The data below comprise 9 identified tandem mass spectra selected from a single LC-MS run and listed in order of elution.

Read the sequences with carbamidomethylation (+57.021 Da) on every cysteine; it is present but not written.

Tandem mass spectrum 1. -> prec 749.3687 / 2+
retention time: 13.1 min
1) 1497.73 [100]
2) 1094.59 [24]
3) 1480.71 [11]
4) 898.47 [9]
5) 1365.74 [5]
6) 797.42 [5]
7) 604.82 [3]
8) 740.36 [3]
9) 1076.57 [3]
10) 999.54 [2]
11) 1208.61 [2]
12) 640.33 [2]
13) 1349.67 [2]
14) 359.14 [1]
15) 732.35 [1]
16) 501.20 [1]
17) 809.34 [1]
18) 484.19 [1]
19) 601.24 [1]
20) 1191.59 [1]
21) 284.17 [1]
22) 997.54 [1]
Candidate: MSANPVTNGGALTHK (90%)
Precursor error: -11.8 ppm
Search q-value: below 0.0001
Organism: Periconia digitata
Stretches of unproven order: M1-S2, N8-T13, H14-K15
Fragment annotation: {"parent": 1497.73, "y11": 1094.59, "y9": 898.47, "y8": 797.42, "y12^2+": 604.82, "parent-H2O^2+": 740.36, "y11-H2O": 1076.57, "y12": 1208.61, "y13^2+": 640.33, "y14-NH3": 1349.67, "b5": 501.20, "b5-NH3": 484.19, "y12-NH3": 1191.59, "y2": 284.17, "y10": 997.54}

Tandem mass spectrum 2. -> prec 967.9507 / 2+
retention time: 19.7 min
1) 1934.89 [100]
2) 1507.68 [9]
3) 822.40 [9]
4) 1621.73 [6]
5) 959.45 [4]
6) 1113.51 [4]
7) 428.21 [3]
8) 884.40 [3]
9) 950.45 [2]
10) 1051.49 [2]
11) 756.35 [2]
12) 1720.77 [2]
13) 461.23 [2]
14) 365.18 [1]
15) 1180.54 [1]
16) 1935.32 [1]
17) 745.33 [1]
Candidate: EALNPTEETQPYTAENK (90%)
Precursor error: -1.9 ppm
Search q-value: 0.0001
Organism: Periconia digitata
Stretches of unproven order: E1-L3, P5-E7, P11-T13, A14-K17
Fragment annotation: {"parent": 1934.89, "y13": 1507.68, "y7": 822.40, "y14": 1621.73, "parent-NH3^2+": 959.45, "b10": 1113.51, "b4": 428.21, "b8": 884.40, "y8": 950.45, "y9": 1051.49, "y4": 461.23, "y10": 1180.54, "y13-H2O^2+": 745.33}

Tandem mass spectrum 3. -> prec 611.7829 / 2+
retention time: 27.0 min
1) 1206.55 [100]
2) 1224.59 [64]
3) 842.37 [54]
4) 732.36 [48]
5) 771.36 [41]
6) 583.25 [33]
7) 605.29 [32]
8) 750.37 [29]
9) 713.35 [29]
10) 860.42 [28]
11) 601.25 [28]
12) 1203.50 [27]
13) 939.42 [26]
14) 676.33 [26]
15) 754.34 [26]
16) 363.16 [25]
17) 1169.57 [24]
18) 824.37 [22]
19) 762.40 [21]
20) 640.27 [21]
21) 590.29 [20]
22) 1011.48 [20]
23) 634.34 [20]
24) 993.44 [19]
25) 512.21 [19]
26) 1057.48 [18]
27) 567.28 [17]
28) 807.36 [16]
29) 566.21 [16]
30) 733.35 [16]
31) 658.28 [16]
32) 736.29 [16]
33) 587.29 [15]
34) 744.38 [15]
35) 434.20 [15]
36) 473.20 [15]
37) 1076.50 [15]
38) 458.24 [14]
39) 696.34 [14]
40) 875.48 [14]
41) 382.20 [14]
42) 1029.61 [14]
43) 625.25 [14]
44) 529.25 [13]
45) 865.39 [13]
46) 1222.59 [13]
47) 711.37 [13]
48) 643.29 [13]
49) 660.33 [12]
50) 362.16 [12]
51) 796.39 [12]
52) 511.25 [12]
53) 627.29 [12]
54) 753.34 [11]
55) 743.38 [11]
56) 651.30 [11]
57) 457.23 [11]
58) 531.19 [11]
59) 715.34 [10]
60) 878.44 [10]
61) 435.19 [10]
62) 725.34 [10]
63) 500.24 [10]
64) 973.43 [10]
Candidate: ESQQGAGLANTF (99%)
Precursor error: -9.3 ppm
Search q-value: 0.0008
Organism: Periconia digitata
Stretches of unproven order: E1-Q3, G5-A6, A9-T11
Fragment annotation: {"y8-H2O": 732.36, "b8": 771.36, "b6-H2O": 583.25, "y6-NH3": 605.29, "y8": 750.37, "y9-H2O": 860.42, "b6": 601.25, "b10-NH3": 939.42, "y7-NH3": 676.33, "b8-NH3": 754.34, "y3-H2O": 363.16, "b9-H2O": 824.37, "b7-H2O": 640.27, "b5-H2O": 512.21, "b11": 1057.48, "y8-NH3": 733.35, "b7": 658.28, "y4-H2O": 434.20, "b4": 473.20, "y11-NH3": 1076.50, "b8-H2O": 753.34, "y9": 878.44, "y4-NH3": 435.19}

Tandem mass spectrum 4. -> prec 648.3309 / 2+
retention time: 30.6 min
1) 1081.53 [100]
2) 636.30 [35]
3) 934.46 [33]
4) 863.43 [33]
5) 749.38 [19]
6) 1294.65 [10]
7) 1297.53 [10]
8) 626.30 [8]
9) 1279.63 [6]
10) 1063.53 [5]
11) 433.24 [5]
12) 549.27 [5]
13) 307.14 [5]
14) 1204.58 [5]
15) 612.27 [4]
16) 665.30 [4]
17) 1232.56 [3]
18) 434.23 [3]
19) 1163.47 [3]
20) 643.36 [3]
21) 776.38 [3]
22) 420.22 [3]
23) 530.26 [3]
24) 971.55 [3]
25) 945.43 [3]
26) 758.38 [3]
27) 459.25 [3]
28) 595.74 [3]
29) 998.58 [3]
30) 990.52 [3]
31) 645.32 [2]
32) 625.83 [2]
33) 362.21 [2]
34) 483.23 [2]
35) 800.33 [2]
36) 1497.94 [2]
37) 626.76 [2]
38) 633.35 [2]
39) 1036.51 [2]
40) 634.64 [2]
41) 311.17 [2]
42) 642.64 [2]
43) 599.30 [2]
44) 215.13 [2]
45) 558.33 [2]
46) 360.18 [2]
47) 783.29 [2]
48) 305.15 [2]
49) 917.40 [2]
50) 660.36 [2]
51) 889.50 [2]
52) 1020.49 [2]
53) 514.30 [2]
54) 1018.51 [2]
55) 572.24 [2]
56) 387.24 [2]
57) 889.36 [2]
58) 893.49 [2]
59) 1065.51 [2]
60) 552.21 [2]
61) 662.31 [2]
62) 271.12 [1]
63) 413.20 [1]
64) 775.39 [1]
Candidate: TIFANISEICK (99%)
Precursor error: -9.2 ppm
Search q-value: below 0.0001
Organism: Periconia digitata
Stretches of unproven order: T1-I2, C10-K11
Fragment annotation: {"y9": 1081.53, "y5": 636.30, "y8": 934.46, "y7": 863.43, "y6": 749.38, "y9-H2O": 1063.53, "b4": 433.24, "y4": 549.27, "y2": 307.14, "y3": 420.22, "b5-NH3": 530.26, "b6": 660.36}

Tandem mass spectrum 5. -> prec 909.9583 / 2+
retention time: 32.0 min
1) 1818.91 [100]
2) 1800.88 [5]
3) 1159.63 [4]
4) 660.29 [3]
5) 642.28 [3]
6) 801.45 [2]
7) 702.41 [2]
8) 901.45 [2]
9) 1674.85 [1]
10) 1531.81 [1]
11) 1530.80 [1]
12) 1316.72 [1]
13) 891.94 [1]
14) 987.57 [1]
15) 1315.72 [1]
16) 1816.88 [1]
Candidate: GSGSGGTGVGDSVVNQLLSK (90%)
Precursor error: -5.4 ppm
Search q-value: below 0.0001
Organism: Periconia digitata
Stretches of unproven order: G1-S2, G3-S4, G5-T7, G8-V9, G10-D11, S12-V14, N15-K20
Fragment annotation: {"parent": 1818.91, "y11": 1159.63, "b9": 660.29, "b9-H2O": 642.28, "y6": 702.41, "parent-NH3^2+": 901.45, "y18": 1674.85, "y16 13C": 1531.81, "y16": 1530.80, "y13 13C": 1316.72, "y9": 987.57, "y13": 1315.72}

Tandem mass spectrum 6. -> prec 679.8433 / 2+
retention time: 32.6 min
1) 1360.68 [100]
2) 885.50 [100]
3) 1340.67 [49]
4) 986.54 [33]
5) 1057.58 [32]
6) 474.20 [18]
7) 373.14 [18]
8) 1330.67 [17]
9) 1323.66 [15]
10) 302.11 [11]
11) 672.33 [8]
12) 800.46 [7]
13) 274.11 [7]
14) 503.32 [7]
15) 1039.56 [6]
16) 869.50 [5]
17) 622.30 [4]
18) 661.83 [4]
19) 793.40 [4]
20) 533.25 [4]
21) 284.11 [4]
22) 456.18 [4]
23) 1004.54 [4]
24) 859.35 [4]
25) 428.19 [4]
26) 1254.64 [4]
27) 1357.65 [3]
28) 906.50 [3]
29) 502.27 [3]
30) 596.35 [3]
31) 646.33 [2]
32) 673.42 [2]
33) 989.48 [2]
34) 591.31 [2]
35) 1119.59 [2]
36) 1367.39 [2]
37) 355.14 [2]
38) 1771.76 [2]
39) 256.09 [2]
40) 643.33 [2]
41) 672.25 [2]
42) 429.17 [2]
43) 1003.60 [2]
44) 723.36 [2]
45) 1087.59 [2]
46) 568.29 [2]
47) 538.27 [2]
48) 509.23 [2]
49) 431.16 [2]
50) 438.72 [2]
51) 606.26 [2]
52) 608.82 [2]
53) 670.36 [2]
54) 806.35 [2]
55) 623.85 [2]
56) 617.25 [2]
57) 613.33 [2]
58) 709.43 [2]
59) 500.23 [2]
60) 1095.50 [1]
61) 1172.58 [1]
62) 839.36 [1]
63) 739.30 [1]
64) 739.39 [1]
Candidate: DWATPDAVGSIVK (90%)
Precursor error: -11.6 ppm
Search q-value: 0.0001
Organism: Periconia digitata
Stretches of unproven order: D1-W2, P5-D6, A7-V8, G9-K13
Fragment annotation: {"y9": 885.50, "y10": 986.54, "y11": 1057.58, "b4": 474.20, "b3": 373.14, "b2": 302.11, "a2": 274.11, "y5": 503.32, "y11-H2O": 1039.56, "b4-H2O": 456.18, "y7": 673.42, "b3-H2O": 355.14, "y12-H2O^2+": 613.33, "b11-H2O": 1095.50, "b7-H2O": 739.30}

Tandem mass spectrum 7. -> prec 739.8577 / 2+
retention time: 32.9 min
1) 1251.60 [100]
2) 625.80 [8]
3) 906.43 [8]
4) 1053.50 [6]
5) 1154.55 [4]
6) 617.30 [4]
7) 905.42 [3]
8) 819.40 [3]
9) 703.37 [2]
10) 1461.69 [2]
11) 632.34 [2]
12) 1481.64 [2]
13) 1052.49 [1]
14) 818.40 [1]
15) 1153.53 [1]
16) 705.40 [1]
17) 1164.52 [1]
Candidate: DIPTFSDAASIADR (99%)
Precursor error: -2.7 ppm
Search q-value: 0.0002
Organism: Periconia digitata
Stretches of unproven order: D1-I2, A9-R14
Fragment annotation: {"y12^2+": 625.80, "y12-NH3^2+": 617.30, "y9": 905.42, "y7": 703.37, "y6": 632.34, "y10": 1052.49, "y8": 818.40, "y11": 1153.53}

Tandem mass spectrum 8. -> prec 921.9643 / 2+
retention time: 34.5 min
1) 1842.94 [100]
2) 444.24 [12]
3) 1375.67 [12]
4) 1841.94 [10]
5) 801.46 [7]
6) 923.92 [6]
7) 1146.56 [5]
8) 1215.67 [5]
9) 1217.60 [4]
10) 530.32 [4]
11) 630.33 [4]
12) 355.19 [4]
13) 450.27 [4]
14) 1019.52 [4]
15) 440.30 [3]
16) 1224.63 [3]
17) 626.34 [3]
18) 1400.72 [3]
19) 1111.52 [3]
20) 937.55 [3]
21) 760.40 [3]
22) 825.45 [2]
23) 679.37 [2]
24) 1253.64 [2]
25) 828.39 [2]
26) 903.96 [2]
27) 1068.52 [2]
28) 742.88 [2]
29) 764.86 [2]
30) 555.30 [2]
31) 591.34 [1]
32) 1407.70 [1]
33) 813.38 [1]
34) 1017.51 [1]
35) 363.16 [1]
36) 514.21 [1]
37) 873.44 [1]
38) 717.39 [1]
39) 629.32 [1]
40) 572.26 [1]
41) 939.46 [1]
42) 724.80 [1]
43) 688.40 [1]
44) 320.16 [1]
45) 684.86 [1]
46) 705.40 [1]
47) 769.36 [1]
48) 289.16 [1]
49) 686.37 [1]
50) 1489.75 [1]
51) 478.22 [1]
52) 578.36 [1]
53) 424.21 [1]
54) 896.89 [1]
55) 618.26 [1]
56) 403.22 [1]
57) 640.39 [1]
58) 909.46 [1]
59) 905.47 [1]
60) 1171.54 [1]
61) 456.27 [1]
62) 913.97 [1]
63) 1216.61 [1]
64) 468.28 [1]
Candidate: GPLSISAAETDPIFPAEK (90%)
Precursor error: -14.7 ppm
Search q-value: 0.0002
Organism: Periconia digitata
Stretches of unproven order: G1-I5, T10-D11, P12-F14, P15-K18
Fragment annotation: {"parent": 1842.94, "y4": 444.24, "y13": 1375.67, "y7": 801.46, "y10": 1146.56, "y11": 1217.60, "b5-H2O": 450.27, "b7": 626.34, "b8-H2O": 679.37, "b6": 555.30, "y9": 1017.51, "y6-H2O": 686.37, "b10-H2O": 909.46, "b5": 468.28}

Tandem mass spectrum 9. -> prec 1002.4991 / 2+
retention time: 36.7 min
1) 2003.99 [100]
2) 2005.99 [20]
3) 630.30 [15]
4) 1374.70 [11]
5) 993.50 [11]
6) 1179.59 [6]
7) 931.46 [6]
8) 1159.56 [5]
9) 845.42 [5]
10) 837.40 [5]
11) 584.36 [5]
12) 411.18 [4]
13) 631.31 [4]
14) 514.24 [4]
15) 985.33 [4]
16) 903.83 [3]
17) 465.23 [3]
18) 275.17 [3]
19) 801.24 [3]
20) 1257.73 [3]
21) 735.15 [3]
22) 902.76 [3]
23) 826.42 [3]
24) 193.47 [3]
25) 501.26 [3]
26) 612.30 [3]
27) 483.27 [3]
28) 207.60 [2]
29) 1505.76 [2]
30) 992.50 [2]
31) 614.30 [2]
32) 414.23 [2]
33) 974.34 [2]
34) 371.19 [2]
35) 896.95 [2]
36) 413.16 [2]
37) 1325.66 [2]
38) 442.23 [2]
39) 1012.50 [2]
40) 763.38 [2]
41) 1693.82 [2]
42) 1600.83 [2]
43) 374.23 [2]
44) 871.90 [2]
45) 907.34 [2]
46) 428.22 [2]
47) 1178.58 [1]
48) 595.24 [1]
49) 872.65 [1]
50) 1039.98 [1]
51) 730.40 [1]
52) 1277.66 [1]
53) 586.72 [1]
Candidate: AAAVTSEPVWFDLEGGVQK (99%)
Precursor error: -8.2 ppm
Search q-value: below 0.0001
Organism: Periconia digitata
Stretches of unproven order: A3-T5, L13-G16, Q18-K19
Fragment annotation: {"parent": 2003.99, "b7": 630.30, "y12": 1374.70, "parent-H2O^2+": 993.50, "y17^2+": 931.46, "b11": 1159.56, "y8": 845.42, "y15-H2O^2+": 837.40, "y2": 275.17, "b9": 826.42, "b6": 501.26, "b7-H2O": 612.30, "y9": 992.50, "b5": 414.23, "b10": 1012.50, "y3": 374.23, "y10": 1178.58, "y7": 730.40, "y11": 1277.66}

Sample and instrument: In terms of species, the sample is from Periconia digitata. Recorded for this sample: strain: Y3 (CNCM I-4278); material: mycelium. Protease used: trypsin. Run on timsTOF Pro.